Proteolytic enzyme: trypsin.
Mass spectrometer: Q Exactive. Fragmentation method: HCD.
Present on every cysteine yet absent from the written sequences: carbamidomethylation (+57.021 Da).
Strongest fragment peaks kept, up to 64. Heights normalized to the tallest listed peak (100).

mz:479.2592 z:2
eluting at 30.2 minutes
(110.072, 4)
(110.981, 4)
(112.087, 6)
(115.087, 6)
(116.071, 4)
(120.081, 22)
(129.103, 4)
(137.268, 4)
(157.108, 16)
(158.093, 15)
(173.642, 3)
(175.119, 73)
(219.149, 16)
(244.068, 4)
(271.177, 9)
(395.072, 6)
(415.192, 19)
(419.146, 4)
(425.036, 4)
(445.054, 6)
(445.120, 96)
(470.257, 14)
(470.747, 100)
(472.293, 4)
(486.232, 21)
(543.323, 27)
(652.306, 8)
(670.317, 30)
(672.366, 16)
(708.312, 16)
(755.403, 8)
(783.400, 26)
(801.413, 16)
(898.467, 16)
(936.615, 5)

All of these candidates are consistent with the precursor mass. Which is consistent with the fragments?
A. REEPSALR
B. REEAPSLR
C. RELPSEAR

Option B. Matches among the b and y ions: 7 for A, 9 for B and 4 for C.

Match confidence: 99%
Assigned peaks: 175.119 y1, 472.293 y4, 543.323 y5, 672.366 y6, 801.413 y7, 415.192 b3, 486.232 b4, 670.317 b6, 783.400 b7, 157.108 y1-H2O, 158.093 y1-NH3, 271.177 y2-NH3, 652.306 b6-H2O, 755.403 a7, 470.257 parent-H2O++, 470.747 parent-NH3++, 112.087 imm(R-NH3)